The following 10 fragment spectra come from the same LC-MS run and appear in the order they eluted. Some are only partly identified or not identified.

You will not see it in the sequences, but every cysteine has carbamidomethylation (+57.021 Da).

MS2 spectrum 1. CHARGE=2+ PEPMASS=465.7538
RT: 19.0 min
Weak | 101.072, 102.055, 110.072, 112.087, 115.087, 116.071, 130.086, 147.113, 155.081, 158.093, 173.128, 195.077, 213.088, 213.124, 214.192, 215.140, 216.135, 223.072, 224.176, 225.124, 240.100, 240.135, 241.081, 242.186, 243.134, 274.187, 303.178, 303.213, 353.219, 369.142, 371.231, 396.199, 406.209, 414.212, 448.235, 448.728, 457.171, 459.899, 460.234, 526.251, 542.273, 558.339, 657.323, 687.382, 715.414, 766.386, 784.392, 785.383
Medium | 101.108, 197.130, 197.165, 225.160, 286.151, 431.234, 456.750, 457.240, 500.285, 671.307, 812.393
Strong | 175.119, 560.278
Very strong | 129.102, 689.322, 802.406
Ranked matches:
1. KLEEQQR	99%
Elemental formula: C38H67N13O14; Calculated mass: 929.4930 Da; Error: +0.0 ppm; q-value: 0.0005
Fragment assignments: 802.406 y6, 689.322 y5, 560.278 y4, 175.119 y1, 457.240 p-NH3²⁺, 431.234 y3, 671.307 y5-H2O, 456.750 p-H2O²⁺, 101.108 a1, 286.151 y2-NH3, 225.160 b2-NH3, 224.176 b2-H2O, 158.093 y1-NH3, 303.178 y2, 242.186 b2, 785.383 y6-NH3, 414.212 y3-NH3, 215.140 int. LE-CO, 101.072 Imm-Q, 102.055 Imm-E, 243.134 int. LE, 371.231 b3, 214.192 a2, 542.273 y4-H2O, 112.087 Imm-R-NH3, 784.392 y6-H2O, 225.124 int. LE-H2O, 353.219 b3-H2O

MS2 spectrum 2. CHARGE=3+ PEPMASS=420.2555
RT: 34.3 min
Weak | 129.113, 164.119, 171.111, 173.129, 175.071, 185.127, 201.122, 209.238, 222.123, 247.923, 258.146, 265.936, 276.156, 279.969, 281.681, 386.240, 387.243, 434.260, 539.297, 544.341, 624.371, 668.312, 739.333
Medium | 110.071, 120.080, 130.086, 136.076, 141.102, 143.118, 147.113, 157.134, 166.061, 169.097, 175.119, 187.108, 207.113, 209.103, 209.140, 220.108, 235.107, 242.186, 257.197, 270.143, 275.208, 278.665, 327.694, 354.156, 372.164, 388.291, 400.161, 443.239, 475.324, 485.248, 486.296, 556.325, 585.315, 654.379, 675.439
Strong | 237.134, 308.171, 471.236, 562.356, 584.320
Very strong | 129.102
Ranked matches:
1. VHAYIISSLKK	99%
Elemental formula: C59H99N15O15; Calculated mass: 1257.7445 Da; Error: +0.1 ppm; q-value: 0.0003
Fragment assignments: 129.102 y1-H2O, 562.356 y5, 308.171 b3, 471.236 b4, 237.134 b2, 584.320 b5, 275.208 y2, 110.071 Imm-H, 147.113 y1, 556.325 a5, 485.248 int. HAYI, 242.186 int. LK, 136.076 Imm-Y, 443.239 a4, 475.324 y4, 372.164 int. HAY, 209.103 int. HA, 130.086 y1-NH3, 388.291 y3, 675.439 y6, 207.113 int. AY-CO, 235.107 int. AY, 257.197 y2-H2O, 209.140 a2, 544.341 y5-H2O, 175.071 int. SS, 173.129 int. IS-CO, 281.681 y5²⁺, 201.122 int. IS

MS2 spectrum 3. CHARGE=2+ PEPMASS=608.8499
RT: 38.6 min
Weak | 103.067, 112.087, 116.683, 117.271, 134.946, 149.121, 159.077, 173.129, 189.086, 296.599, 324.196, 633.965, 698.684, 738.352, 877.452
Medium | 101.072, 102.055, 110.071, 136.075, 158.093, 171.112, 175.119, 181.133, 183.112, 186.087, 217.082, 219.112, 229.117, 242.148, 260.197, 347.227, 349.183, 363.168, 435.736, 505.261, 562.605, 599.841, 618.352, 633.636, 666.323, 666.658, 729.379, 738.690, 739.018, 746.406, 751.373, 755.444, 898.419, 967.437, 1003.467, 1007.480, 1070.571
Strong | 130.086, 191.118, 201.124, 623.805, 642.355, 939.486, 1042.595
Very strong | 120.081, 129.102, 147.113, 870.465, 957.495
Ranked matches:
1. VALRSDLDSLK	99%
Elemental formula: C52H93N15O18; Calculated mass: 1215.6823 Da; Error: +2.4 ppm; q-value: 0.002
Fragment assignments: 870.465 b8, 147.113 y1, 129.102 y1-H2O, 957.495 b9, 130.086 y1-NH3, 201.124 int. SL, 939.486 b9-H2O, 642.355 b6, 1070.571 b10, 347.227 y3, 171.112 b2, 229.117 int. DL, 260.197 y2, 183.112 int. SL-H2O, 599.841 p-H2O²⁺, 435.736 b8²⁺, 755.444 b7, 112.087 Imm-R-NH3, 173.129 int. SL-CO

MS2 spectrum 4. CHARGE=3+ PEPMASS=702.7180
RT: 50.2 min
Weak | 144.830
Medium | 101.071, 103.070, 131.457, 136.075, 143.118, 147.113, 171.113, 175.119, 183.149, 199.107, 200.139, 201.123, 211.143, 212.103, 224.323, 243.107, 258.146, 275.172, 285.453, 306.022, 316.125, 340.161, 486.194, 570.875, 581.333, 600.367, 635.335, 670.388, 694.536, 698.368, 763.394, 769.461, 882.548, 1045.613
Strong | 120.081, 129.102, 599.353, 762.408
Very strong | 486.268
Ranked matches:
1. AKGLQTAVLSNNFYLPNQK	99%
Elemental formula: C95H152N26O28; Calculated mass: 2105.1269 Da; Error: +2.5 ppm; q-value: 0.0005
Fragment assignments: 486.268 y4, 599.353 b6, 120.081 Imm-F, 762.408 y6, 129.102 y1-H2O, 136.075 Imm-Y, 183.149 int. LP-CO, 340.161 int. PNQ, 212.103 int. PN, 670.388 b7, 101.071 Imm-Q, 769.461 b8, 147.113 y1, 258.146 y2-NH3, 581.333 b6-H2O, 275.172 y2, 171.113 int. GL, 143.118 int. GL-CO, 882.548 b9, 200.139 b2, 211.143 int. LP, 201.123 int. LS, 316.125 int. SNN, 243.107 int. NQ

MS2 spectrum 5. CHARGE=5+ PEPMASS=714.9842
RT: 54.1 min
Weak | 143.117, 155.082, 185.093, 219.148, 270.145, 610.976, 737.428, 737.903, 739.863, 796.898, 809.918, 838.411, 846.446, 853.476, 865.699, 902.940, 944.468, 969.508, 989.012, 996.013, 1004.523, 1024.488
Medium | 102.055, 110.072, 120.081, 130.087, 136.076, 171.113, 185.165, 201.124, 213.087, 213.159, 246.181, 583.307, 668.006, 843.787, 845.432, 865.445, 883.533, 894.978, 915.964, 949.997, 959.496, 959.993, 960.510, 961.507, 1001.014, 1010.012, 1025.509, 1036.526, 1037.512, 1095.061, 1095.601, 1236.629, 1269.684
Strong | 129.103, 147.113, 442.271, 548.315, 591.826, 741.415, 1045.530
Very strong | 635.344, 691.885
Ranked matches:
1. IGPSEVENALM[+15.9949]KHPAVVETAVISSPDPVRGEVVK	90%
Elemental formula: C156H260N42O51S; Calculated mass: 3569.8763 Da; Error: +2.3 ppm; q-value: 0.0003
Fragment assignments: 635.344 y12²⁺, 691.885 y13²⁺, 442.271 y8²⁺, 591.826 y11²⁺, 548.315 y10²⁺, 1045.530 b20²⁺, 741.415 y14²⁺, 129.103 y1-H2O, 147.113 y1, 883.533 y8, 1001.014 b19-H2O²⁺, 1095.601 y10, 1036.526 b20-H2O²⁺, 1010.012 b19²⁺, 130.087 y1-NH3, 213.087 int. PD, 246.181 y2, 171.113 b2, 185.165 int. VI-CO, 1095.061 b21²⁺, 102.055 Imm-E, 583.307 b6, 845.432 b16²⁺, 1269.684 y12, 894.978 b17²⁺, 201.124 int. IS, 110.072 Imm-H, 959.496 b18²⁺, 213.159 int. VI, 143.117 a2, 185.093 int. PS, 155.082 int. GP

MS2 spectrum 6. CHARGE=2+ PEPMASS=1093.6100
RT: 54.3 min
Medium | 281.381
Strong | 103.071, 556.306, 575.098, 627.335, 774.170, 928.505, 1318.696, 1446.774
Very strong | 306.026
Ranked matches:
1. AIELEAIKPTYQVLNVQEK	60%
Fragment assignments: 1318.696 y11, 627.335 b6, 556.306 b5, 1446.774 y12, 928.505 y16-NH3²⁺

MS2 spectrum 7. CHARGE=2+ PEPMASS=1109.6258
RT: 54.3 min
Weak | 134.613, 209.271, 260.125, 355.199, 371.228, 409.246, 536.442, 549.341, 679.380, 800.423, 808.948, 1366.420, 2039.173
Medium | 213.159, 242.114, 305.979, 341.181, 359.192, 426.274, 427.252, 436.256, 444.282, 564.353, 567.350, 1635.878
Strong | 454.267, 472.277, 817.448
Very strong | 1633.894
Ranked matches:
1. TGTVLIPGTTQLTQKDILYR	90%
Elemental formula: C99H168N26O31; Calculated mass: 2217.2369 Da; Error: +0.1 ppm; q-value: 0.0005
Fragment assignments: 1633.894 y14, 817.448 y14²⁺, 472.277 b5, 454.267 b5-H2O, 341.181 b4-H2O, 444.282 a5, 359.192 b4, 567.350 b6-H2O, 564.353 y4, 213.159 int. VL, 242.114 b3-H2O, 260.125 b3, 808.948 y14-NH3²⁺, 679.380 y5, 371.228 int. GTVL

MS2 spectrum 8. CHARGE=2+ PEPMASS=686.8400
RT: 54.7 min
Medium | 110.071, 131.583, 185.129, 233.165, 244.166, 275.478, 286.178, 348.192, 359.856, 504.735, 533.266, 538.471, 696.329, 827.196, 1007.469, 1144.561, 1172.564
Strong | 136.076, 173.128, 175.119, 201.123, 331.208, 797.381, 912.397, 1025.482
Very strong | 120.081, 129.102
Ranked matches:
1. SLFIDTYSDVGR	99%
Elemental formula: C61H93N15O21; Calculated mass: 1371.6670 Da; Error: -1.2 ppm; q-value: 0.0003
Fragment assignments: 120.081 Imm-F, 912.397 y8, 173.128 a2, 201.123 b2, 797.381 y7, 1025.482 y9, 175.119 y1, 136.076 Imm-Y, 331.208 y3, 348.192 b3, 1172.564 y10, 504.735 y9-NH3²⁺, 1007.469 y9-H2O, 533.266 y5, 696.329 y6

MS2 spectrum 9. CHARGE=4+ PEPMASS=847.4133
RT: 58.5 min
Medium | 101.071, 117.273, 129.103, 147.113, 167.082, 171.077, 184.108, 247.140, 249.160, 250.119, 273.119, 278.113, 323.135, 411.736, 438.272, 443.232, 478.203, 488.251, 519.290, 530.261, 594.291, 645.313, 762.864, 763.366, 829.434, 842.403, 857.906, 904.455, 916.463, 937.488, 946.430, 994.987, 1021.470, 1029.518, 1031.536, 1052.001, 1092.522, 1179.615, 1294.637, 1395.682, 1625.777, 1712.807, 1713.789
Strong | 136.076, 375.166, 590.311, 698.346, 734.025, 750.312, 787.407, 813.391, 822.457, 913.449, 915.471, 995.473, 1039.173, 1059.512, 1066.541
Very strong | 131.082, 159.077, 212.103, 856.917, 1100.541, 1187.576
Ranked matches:
1. SANPQDHPVIQPNYLSTETDIEDFRLCVK	99%
Elemental formula: C147H228N40O50S; Calculated mass: 3385.6249 Da; Error: -0.2 ppm; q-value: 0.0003
Fragment assignments: 856.917 y14²⁺, 212.103 int. NP, 131.082 a2, 1187.576 b11, 1100.541 y18²⁺, 159.077 b2, 375.166 int. PNY, 822.457 y6, 1066.541 y8, 913.449 y15²⁺, 1059.512 b10, 136.076 Imm-Y, 750.312 b7, 813.391 y13²⁺, 698.346 y11²⁺, 590.311 y9²⁺, 734.025 y18³⁺, 1179.615 y9, 946.430 b9, 1395.682 y11, 937.488 y7, 1052.001 y17²⁺, 478.203 int. PQDH, 101.071 Imm-Q, 147.113 y1, 763.366 y12²⁺ 13C, 184.108 int. NP-CO, 1712.807 y14, 129.103 y1-H2O, 1625.777 y13, 762.864 y12²⁺, 994.987 y16²⁺, 273.119 b3, 1294.637 y10, 488.251 int. PNYL, 904.455 y15-H2O²⁺, 250.119 int. NY-CO, 278.113 int. NY, 530.261 b10²⁺, 411.736 y6²⁺, 438.272 int. PVIQ, 519.290 y4, 594.291 b11²⁺

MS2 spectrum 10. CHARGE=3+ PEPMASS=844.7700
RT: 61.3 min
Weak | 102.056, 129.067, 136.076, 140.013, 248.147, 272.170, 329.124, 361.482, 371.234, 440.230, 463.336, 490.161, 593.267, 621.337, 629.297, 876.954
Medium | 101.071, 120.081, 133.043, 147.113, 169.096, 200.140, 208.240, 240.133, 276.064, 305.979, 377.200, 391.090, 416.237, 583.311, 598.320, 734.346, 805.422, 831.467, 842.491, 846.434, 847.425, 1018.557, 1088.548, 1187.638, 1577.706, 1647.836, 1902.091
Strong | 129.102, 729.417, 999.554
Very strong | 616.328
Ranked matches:
1. AKPYEGSILEVDCDILIPAATEK	90%
Elemental formula: C112H182N26O38S; Calculated mass: 2531.2829 Da; Error: +2.1 ppm; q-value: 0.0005
Fragment assignments: 616.328 y6, 129.102 y1-H2O, 729.417 y7, 842.491 y8, 391.090 int. DCD, 276.064 int. DC, 1187.638 b11, 1088.548 b10, 133.043 Imm-C(cam), 1577.706 b14, 200.140 b2, 846.434 b8, 169.096 int. PA, 147.113 y1, 240.133 int. PAA, 377.200 y3, 598.320 y6-H2O, 629.297 b6-NH3, 136.076 Imm-Y, 490.161 int. VDCD, 102.056 Imm-E

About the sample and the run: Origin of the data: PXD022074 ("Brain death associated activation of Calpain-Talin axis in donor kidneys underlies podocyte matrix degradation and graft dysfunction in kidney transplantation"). Sample species: Homo sapiens. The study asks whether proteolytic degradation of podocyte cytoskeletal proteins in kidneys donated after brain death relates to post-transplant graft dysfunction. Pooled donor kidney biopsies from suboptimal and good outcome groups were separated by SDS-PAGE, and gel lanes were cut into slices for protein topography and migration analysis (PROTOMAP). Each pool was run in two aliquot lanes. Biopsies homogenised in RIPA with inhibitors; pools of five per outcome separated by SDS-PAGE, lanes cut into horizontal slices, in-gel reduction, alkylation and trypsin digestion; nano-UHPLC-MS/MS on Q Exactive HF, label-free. Experimental condition: run type: fraction series; material: kidney cortex biopsy, pooled; fraction: gel slice 12. Cleaved with trypsin. Data acquired on Q Exactive HF.